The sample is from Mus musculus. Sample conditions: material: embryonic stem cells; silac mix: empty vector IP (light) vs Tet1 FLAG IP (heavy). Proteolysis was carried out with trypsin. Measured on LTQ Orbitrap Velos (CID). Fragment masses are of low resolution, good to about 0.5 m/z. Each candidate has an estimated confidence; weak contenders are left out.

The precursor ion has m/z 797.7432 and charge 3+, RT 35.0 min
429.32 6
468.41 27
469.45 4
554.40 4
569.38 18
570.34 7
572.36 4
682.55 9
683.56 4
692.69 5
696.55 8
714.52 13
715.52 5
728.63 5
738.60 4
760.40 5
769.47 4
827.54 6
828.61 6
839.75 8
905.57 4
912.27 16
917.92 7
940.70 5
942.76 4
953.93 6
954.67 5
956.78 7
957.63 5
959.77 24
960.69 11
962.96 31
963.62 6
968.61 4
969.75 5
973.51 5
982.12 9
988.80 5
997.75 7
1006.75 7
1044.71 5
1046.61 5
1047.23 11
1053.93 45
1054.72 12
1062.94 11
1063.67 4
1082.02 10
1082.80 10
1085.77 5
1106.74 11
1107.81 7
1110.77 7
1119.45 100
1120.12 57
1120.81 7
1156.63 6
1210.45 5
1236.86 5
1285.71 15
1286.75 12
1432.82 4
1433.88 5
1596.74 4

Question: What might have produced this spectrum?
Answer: DLAEEGVLEEAEFYNITSLIK(+8)
Conf.: 0.99

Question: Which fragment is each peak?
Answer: y4 = 468.41 | y5 +T = 569.38 | y6 +I = 682.55 | y8 +YN = 959.77 | y9 +F = 1106.74 | y14++ = 839.75 | y17++ +EGV = 982.12 | y18++ +E = 1046.61 | y19++ +A = 1082.02 | b4 = 429.32 | b7 +EGV = 714.52 | b8 +L = 827.54 | b11 +EEA = 1156.63 | b12 +E = 1285.71 | b13 +F = 1432.82 | b16++ +YNI = 912.27 | b19++ +TSL = 1062.94 | b20++ +I = 1119.45 | b19-H2O++ = 1053.93 | y4 iso1 = 469.45 | y5 iso1 = 570.34 | y6 iso1 = 683.56 | b7 iso1 = 715.52 | y8 iso1 = 960.69 | y9 iso1 = 1107.81 | b12 iso1 = 1286.75 | b13 iso1 = 1433.88

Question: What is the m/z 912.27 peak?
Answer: m/z 912.27 = b16++; the first 16 residues (DLAEEGVLEEAEFYNI), charge 2+.

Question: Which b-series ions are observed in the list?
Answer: b4, b7, b8, b11, b12, b13, b16, b19 and b20.

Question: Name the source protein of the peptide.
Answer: BTB/POZ domain-containing protein KCTD5 (Kctd5, Q8VC57), residues 116 to 136.